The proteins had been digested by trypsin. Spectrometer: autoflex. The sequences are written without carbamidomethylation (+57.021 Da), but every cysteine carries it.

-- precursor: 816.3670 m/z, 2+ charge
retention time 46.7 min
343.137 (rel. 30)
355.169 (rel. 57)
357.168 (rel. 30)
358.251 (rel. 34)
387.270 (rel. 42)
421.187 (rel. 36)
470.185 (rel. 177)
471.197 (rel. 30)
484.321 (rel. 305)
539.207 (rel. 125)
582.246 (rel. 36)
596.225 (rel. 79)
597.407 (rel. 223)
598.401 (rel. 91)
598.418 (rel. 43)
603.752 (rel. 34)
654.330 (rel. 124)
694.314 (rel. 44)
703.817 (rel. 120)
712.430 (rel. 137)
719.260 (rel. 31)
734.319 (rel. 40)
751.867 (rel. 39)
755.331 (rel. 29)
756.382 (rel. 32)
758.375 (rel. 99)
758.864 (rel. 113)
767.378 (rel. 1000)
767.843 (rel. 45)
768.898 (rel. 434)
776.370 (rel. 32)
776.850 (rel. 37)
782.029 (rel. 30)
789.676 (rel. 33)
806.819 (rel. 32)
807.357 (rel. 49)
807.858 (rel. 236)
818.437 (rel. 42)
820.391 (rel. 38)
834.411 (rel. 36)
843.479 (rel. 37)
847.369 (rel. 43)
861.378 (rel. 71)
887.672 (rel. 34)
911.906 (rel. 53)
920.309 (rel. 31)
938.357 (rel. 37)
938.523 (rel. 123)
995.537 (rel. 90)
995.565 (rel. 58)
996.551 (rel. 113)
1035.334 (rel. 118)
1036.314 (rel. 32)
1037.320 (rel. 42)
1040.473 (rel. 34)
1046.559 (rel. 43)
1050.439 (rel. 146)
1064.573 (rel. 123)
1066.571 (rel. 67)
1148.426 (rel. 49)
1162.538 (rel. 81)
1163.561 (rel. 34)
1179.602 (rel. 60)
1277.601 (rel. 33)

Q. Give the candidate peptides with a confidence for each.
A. PEQDS[+79.9663]GPEDLPLVR, probability 0.99

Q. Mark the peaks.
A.
y(3)	387.27
b(4)	470.19
y(4)	484.32
b(5)-H3PO4	539.21
b(6)-H3PO4	596.23
y(5)	597.41
y(12)-H3PO4++	654.33
y(12)-H2O++	694.31
y(6)	712.43
precursor-H3PO4++	767.38
y(13)++	767.84
precursor-H2O++	807.36
precursor-NH3++	807.86
b(8)	920.31
y(8)	938.52
y(9)	995.57
b(9)	1035.33
b(10)-H3PO4	1050.44
y(10)-H3PO4	1064.57
b(10)	1148.43
y(10)	1162.54
y(11)-H3PO4	1179.60
y(11)	1277.60